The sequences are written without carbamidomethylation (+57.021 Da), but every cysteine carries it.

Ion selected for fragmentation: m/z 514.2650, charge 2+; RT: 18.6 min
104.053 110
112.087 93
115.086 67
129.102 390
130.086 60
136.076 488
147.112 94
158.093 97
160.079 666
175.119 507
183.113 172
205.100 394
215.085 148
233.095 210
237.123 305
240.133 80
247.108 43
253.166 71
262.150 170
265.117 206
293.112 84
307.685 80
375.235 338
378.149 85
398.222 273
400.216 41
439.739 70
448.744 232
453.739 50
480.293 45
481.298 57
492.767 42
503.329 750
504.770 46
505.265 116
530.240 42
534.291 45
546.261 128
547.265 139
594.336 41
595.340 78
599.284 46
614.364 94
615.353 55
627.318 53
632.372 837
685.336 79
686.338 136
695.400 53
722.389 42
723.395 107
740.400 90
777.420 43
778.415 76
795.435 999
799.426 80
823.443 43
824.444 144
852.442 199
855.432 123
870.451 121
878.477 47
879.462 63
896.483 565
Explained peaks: 175.119 y1 +R | 262.150 y2 +S | 375.235 y3 +L | 503.329 y4 +K | 632.372 y5 +E | 795.435 y6 +Y | 398.222 y6 2+ | 896.483 y7 +T | 448.744 y7 2+ | 233.095 b2 +MT | 158.093 y1-NH3 | 614.364 y5-H2O | 307.685 y5-H2O 2+ | 777.420 y6-H2O | 778.415 y6-NH3 | 878.477 y7-H2O | 879.462 y7-NH3 | 439.739 y7-H2O 2+ | 215.085 b2-H2O | 378.149 b3-H2O | 205.100 a2 | 505.265 p-H2O 2+ | 237.123 int TY-CO | 247.108 int TY-H2O | 265.117 int TY | 293.112 int YE | 534.291 int YEKL | 104.053 imm M | 112.087 imm R-NH3 | 136.076 imm Y
Peptide candidates:
- MTYEKLSR (almost certain)
Mods: none | Molecular formula: C44H74N12O14S | Precursor mass error: -1.3 ppm | Bond coverage: 7 of 7 | Neutral mass: 1026.515 Da

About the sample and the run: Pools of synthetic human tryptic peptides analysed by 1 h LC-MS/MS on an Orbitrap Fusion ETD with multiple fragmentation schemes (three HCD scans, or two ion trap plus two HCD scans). How were the ions fragmented? By HCD. Origin: chemical peptide synthesis.